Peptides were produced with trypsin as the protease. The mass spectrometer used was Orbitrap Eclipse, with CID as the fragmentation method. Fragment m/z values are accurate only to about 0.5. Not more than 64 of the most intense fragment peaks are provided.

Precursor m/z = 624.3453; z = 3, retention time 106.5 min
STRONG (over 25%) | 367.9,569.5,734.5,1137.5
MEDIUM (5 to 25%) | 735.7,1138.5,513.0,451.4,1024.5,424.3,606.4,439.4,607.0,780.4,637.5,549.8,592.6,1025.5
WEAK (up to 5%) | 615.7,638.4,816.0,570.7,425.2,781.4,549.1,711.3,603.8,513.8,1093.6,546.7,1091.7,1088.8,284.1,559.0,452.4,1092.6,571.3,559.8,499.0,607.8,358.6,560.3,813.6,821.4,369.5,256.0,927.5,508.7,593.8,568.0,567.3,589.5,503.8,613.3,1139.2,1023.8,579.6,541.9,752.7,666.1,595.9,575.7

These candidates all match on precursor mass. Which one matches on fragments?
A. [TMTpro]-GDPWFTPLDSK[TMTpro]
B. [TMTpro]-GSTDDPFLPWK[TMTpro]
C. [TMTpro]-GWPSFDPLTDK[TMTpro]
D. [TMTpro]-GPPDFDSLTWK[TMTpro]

B ([TMTpro]-GSTDDPFLPWK[TMTpro]). In terms of matched b and y ions, the counts are 1 for A, 11 for B, 7 for C and 3 for D.

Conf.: 99%
Peak labels: {"y3++": 367.9, "b8++": 569.5, "y3": 734.5, "b8": 1137.5, "y3 isotope": 735.7, "b8 isotope": 1138.5, "b7++": 513.0, "y1": 451.4, "b7": 1024.5, "y4++": 424.3, "b6++": 439.4, "b5": 780.4, "y2": 637.5, "b7 isotope": 1025.5, "y2 isotope": 638.4, "b5 isotope": 781.4, "y7++": 603.8, "y6": 1091.7, "y1 isotope": 452.4}